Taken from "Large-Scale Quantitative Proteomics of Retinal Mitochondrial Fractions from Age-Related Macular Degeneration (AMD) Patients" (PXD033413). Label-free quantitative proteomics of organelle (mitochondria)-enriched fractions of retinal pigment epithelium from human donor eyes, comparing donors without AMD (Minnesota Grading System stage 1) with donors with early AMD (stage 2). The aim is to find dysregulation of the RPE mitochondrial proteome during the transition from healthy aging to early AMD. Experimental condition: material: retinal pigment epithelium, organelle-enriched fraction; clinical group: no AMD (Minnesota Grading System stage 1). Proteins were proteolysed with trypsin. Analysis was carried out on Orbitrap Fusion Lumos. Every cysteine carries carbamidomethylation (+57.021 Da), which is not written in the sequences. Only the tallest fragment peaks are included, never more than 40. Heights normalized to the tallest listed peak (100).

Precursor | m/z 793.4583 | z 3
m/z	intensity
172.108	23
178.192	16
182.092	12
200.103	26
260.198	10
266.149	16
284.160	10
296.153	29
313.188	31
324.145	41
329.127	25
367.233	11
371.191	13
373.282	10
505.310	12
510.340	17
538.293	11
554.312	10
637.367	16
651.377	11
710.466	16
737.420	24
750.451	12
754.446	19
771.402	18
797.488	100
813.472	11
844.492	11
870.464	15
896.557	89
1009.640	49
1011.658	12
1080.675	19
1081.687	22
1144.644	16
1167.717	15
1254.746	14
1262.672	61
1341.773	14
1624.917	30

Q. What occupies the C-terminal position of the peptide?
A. Lysine [K].

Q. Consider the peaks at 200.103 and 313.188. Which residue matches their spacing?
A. With a residue mass of 113.084, leucine or isoleucine (L/I) matches the gap of 113.085.

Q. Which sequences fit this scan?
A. QAIVDKVPSVSSSALVSSLHLLK 0.99

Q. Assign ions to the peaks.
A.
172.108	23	a2
178.192	16	none
182.092	12	b2-H2O
200.103	26	b2
260.198	10	y2
266.149	16	int. VPS-H2O
284.160	10	int. VPS
296.153	29	none
313.188	31	b3
324.145	41	none
329.127	25	none
367.233	11	none
371.191	13	int. PSVS
373.282	10	y3
505.310	12	none
510.340	17	y4
538.293	11	none
554.312	10	b11-NH3^2
637.367	16	b6-H2O
651.377	11	none
710.466	16	y6
737.420	24	b7-NH3
750.451	12	none
754.446	19	b7
771.402	18	none
797.488	100	y7
813.472	11	none
844.492	11	none
870.464	15	none
896.557	89	y8
1009.640	49	y9
1011.658	12	none
1080.675	19	y10
1081.687	22	y10 M+1
1144.644	16	none
1167.717	15	y11
1254.746	14	y12
1262.672	61	none
1341.773	14	y13
1624.917	30	y16

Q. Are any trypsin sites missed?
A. Uncut after K6; total 1.

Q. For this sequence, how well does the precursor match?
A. Theoretical m/z 793.4600; mass error -2.1 ppm.

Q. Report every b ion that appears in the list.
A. b2, b3 and b7.

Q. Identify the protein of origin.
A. Coatomer subunit gamma-1 (COPG1, Q9Y678), residues 146 to 168.